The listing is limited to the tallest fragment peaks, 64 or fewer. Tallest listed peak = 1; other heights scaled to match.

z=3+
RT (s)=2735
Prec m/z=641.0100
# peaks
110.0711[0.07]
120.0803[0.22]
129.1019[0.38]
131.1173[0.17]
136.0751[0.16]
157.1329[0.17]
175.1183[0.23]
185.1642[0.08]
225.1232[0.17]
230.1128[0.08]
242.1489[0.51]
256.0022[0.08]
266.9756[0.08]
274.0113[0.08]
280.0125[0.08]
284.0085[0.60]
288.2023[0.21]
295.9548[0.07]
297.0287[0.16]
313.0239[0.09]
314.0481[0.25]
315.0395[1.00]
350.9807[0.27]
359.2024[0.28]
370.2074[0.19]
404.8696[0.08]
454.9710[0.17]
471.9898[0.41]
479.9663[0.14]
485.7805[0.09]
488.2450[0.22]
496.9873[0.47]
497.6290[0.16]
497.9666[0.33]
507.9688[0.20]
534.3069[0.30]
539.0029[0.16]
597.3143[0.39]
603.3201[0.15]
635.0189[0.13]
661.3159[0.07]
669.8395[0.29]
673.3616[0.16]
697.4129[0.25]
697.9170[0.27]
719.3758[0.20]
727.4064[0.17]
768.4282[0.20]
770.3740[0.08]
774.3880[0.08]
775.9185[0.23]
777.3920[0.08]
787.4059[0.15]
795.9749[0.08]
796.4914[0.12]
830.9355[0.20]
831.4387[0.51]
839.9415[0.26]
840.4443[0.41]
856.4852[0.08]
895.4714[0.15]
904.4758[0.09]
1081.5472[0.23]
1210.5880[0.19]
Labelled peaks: 120.0803 [imm(F)], 175.1183 [y1], 225.1232 [b2-NH3], 242.1489 [b2], 359.2024 [y3], 488.2450 [y4], 669.8395 [y11++], 673.3616 [y6], 719.3758 [y12++], 770.3740 [y7-NH3], 775.9185 [y13++], 787.4059 [y7], 831.4387 [y14-H2O++], 840.4443 [y14++], 895.4714 [y15-H2O++], 904.4758 [y15++], 1081.5472 [y9], 1210.5880 [y10]
ID: IQQ(+0.98)LVKEFFNGKEPSR 55% / IQQLVKEFFNGKEPSR via the M+1 peak 45%
The 1 Da shift has two readings: isotope or deamidation.
Organism: Homo sapiens

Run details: The sample was sourced from Homo sapiens. Enzyme used for proteolysis: trypsin. Fragmentation used: HCD.